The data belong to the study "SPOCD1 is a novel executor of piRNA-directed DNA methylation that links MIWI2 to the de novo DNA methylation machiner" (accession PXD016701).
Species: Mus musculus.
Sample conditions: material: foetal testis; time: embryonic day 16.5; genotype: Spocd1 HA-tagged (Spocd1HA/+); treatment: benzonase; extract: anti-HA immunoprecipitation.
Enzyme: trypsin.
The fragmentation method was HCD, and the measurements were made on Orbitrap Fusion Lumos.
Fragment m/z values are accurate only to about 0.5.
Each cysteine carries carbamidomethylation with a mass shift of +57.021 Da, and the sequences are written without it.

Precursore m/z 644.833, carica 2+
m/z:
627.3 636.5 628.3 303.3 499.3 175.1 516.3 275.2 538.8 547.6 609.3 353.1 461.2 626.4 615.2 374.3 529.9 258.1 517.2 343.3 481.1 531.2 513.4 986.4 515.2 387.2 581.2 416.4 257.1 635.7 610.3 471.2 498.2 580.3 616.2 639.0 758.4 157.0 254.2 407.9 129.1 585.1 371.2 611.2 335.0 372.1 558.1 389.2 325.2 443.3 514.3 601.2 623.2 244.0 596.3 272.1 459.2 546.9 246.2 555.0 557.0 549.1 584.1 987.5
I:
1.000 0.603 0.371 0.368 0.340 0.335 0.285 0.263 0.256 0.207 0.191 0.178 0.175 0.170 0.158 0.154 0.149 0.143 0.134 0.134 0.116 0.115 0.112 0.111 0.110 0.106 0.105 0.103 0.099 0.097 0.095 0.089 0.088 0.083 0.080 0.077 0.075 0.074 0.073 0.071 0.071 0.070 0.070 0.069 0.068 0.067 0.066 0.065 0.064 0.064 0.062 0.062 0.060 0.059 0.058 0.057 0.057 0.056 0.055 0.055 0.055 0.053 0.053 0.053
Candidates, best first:
1. REGAQSEVEKR | 0.98
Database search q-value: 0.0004
From protein: ATPase family gene 2 protein homolog A (Afg2a, Q3UMC0)
Organism: Mus musculus
Interpreted peaks: 129.1 -> a1, 157.0 -> y1-H2O, 175.1 -> y1, 258.1 -> a2, 303.3 -> y2, 325.2 -> b3-H2O, 343.3 -> b3, 374.3 -> y6++, 513.4 -> y4-H2O, 531.2 -> y4, 635.7 -> precursor-H2O++, 758.4 -> b7, 986.4 -> b9, 987.5 -> b9 isotope